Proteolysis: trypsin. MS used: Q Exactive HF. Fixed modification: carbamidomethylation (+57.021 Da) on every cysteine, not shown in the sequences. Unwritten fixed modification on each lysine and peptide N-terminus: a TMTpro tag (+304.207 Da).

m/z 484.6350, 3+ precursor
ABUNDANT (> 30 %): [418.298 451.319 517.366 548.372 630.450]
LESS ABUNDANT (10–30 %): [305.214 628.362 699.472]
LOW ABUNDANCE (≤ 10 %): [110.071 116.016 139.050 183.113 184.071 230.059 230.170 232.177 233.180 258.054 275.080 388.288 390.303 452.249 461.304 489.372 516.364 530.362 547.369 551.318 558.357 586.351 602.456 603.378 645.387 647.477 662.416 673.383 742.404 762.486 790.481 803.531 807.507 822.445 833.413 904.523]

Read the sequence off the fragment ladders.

Precursor m/z = 484.6350, charge = 3+, neutral mass = 1450.883 Da.

Series: y; read from: C-terminus; start: water plus a proton (19.018):
y1 451.319: +432.301 = K(+304.21)
y2 548.372: +97.053 = P
y3 662.416: +114.044 = N
y4 822.445: +160.029 = C(+57.02)
End of the y ladder to MH+: 629.45 = a gap of unknown composition

b ladder, starting at 1.007 for a proton, read from the N-terminus:
b1 418.298: +417.291 = L/I with the terminal +304.21
b2 517.366: +99.068 = V
b3 630.450: +113.084 = L/I
b4 790.481: +160.031 = C(+57.02)
b5 904.523: +114.042 = N
Remaining mass between the last b ion and MH+ - H2O: 529.36 = maybe K(+304.21) + P; order not shown

Calculated mass 1450.883 Da; matched peptide LVLCNPK. These steps cannot tell L from I.

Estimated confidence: firm
Matched peaks:
451.319 y1
548.372 y2
662.416 y3
822.445 y4
418.298 b1
517.366 b2
630.450 b3
790.481 b4
904.523 b5
530.362 y2-H2O
645.387 y3-NH3
390.303 a1
489.372 a2
602.456 a3
762.486 a4
275.080 CN internal
305.214 cleaved tag